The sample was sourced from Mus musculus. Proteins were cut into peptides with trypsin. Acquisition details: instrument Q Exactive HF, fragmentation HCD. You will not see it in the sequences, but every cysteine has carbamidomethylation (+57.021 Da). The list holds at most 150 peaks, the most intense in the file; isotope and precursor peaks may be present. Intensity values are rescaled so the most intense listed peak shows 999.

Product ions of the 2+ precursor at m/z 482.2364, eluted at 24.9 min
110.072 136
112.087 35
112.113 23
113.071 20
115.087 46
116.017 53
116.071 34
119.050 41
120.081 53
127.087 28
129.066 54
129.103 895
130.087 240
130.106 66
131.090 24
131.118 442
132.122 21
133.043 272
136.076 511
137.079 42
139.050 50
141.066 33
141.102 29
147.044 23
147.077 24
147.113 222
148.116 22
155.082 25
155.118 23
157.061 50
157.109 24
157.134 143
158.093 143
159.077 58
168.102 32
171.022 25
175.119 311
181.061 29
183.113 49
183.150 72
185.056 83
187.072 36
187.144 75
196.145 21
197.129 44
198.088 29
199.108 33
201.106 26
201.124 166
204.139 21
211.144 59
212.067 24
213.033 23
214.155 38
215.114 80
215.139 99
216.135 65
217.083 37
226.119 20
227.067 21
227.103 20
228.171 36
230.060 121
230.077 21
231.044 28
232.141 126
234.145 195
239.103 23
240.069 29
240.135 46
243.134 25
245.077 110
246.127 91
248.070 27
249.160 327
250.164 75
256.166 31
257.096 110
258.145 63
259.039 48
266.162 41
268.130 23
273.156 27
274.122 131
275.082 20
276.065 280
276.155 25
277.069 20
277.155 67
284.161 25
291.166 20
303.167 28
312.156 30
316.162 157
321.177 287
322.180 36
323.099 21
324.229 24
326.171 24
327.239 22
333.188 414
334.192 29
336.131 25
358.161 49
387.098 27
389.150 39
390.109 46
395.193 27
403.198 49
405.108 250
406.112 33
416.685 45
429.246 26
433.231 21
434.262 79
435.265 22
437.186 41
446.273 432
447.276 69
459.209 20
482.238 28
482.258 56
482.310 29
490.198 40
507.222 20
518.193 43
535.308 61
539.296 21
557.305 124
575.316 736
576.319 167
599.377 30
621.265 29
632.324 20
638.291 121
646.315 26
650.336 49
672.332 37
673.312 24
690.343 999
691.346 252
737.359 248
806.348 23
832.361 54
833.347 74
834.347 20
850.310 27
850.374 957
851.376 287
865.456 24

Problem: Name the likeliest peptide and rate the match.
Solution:
- ICDEITGR | probable

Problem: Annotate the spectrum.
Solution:
Imm-R-17 112.087
Imm-C(cam) 133.043
y1-18 157.109
y1-17 158.093
y1 175.119
y2-17 215.114
y2 232.141
a2 246.127
b2 274.122
y3-17 316.162
y3 333.188
y3 isotope 334.192
internal-DEI 358.161
internal-CDE-18 387.098
b3 389.150
internal-CDE 405.108
internal-CDE isotope 406.112
y7-18^2 416.685
y4-17 429.246
y4 446.273
y4 isotope 447.276
internal-DEIT 459.209
a4 490.198
b4 518.193
y5-18 557.305
y5 575.316
y5 isotope 576.319
y6-18 672.332
y6-17 673.312
y6 690.343
y6 isotope 691.346
y7-18 832.361
y7-17 833.347
y7-17 isotope 834.347
y7 850.374
y7 isotope 851.376

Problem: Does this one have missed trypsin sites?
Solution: No missed cleavages.

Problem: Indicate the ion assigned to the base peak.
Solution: m/z 690.343 is labelled y6, which refers to the last 6 residues (DEITGR), charge 1+.

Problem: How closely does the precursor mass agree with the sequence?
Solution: The m/z should be 482.2318 in theory, so the error is +9.5 ppm.